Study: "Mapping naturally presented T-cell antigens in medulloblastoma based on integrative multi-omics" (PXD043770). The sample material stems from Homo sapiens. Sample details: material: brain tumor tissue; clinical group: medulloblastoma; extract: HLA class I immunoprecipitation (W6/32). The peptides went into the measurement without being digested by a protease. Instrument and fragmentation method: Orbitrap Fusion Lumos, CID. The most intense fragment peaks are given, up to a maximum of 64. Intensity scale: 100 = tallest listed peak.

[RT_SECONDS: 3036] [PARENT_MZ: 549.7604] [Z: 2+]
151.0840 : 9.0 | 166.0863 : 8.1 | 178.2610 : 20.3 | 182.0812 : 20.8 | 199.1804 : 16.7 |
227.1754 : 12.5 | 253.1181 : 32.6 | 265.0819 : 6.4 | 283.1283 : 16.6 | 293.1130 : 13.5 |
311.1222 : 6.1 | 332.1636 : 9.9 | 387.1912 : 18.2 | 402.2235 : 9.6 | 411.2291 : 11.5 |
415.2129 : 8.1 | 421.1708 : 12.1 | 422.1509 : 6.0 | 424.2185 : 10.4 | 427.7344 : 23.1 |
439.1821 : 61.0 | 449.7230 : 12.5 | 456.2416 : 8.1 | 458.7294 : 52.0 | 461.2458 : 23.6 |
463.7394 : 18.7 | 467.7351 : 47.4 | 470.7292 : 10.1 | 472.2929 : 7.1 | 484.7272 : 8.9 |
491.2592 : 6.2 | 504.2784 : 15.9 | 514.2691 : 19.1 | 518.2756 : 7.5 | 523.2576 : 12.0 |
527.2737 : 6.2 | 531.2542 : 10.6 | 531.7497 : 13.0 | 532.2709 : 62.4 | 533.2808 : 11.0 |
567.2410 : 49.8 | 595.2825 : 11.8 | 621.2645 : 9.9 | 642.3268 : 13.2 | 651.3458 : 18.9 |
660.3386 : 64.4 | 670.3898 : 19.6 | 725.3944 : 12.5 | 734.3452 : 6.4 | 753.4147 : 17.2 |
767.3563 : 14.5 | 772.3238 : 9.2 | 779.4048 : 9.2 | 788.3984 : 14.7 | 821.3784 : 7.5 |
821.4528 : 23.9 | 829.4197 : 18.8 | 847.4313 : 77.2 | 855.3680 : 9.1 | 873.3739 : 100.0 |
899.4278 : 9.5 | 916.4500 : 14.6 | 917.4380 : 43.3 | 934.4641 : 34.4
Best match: VMTSLQQEY, 99%
Chemical formula: C47H75N11O17S
Calculated monoisotopic mass: 1097.5063 Da
Share of listed intensity explained: 28%
Bonds covered: 5 of 8
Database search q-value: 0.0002
Source protein: Focal adhesion kinase 1 (PTK2, Q05397)
Marked peaks:
182.08  y(1)
311.12  y(2)
439.18  y(3)
567.24  y(4)
767.36  y(6)
332.16  b(3)
660.34  b(6)
788.40  b(7)
917.44  b(8)
293.11  y(2)-H2O
421.17  y(3)-H2O
422.15  y(3)-NH3
514.27  b(5)-H2O
642.33  b(6)-H2O
899.43  b(8)-H2O